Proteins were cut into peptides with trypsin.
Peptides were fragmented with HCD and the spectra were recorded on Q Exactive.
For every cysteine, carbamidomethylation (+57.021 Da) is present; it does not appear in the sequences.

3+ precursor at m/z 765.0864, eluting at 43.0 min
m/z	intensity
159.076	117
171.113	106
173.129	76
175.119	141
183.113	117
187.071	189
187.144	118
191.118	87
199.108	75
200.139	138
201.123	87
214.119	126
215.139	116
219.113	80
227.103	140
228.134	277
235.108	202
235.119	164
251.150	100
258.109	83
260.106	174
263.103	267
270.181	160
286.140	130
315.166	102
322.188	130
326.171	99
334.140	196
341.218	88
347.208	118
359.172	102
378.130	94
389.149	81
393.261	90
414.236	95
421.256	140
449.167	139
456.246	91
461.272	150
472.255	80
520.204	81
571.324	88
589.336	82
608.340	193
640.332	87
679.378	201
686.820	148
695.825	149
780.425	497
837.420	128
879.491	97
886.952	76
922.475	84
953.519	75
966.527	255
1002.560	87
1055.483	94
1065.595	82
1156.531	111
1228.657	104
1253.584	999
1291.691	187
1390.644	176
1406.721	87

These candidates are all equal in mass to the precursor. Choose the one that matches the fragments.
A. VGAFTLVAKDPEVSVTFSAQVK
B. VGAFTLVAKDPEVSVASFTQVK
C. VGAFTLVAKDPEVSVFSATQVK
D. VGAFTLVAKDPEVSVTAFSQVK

Candidate D. Per candidate, the matched b and y ions number 11 for A, 10 for B, 10 for C and 13 for D.

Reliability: 0.99
Identified fragments: y4 (461.272), y5 (608.340), y6 (679.378), y7 (780.425), y8 (879.491), y9 (966.527), y10 (1065.595), y12 (1291.691), y13 (1406.721), b3 (228.134), b6 (589.336), b10 (1002.560), b12 (1228.657), b6-H2O (571.324), a3 (200.139), AKD internal (315.166), PEV internal (326.171), VAKD internal (414.236)
Probable co-eluting peptide: ADFDAVVAIHPTGSEEFVTMR (3+), giving y1 (175.119), b2 (187.071), b3 (334.140), b4 (449.167), b5 (520.204), y9 (1055.483), y10 (1156.531), y11 (1253.584), y12 (1390.644)